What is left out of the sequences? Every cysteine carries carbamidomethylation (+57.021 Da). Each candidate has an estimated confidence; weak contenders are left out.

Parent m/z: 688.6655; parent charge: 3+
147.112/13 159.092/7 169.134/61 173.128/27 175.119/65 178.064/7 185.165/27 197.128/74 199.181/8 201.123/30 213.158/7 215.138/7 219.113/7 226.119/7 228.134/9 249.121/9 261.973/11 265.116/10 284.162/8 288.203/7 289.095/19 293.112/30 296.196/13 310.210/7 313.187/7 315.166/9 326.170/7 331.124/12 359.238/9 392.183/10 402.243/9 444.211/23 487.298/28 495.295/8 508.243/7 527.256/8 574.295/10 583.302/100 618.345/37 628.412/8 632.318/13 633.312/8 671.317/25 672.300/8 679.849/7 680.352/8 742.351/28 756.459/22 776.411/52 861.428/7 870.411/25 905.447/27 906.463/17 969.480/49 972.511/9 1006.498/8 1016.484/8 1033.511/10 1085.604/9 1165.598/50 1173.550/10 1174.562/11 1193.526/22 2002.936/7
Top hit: ISGADINSICQESAMQAIR
How sure: confident
Not ruled out: none in contention
Formula: C83H142N26O31S2
Theoretical neutral mass: 2062.9776 Da
Matched intensity: 32%
Cleavages seen: 11 of 18
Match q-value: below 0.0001
Protein: AAA+ ATPase domain-containing protein (TRIADDRAFT_50249, B3RW83)
Protein positions: 344-362
Observed mass: 2062.975 Da
Annotated peaks: [(175.12, "y1"), (288.20, "y2"), (359.24, "y3"), (487.30, "y4"), (618.35, "y5"), (776.41, "y7"), (905.45, "y8"), (1033.51, "y9"), (1193.53, "y10"), (201.12, "b2"), (444.21, "b5"), (1016.48, "y9-NH3"), (508.24, "y9-H2O²⁺"), (173.13, "a2"), (313.19, "internal QAI"), (315.17, "internal INS"), (331.12, "internal SGAD")]

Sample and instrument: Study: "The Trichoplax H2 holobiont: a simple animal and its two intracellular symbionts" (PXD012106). Sample organism: Trichoplax sp. H2. Experimental condition: material: whole animals. Enzymatic digestion was performed using trypsin. Instrument: Q Exactive; fragmentation: HCD.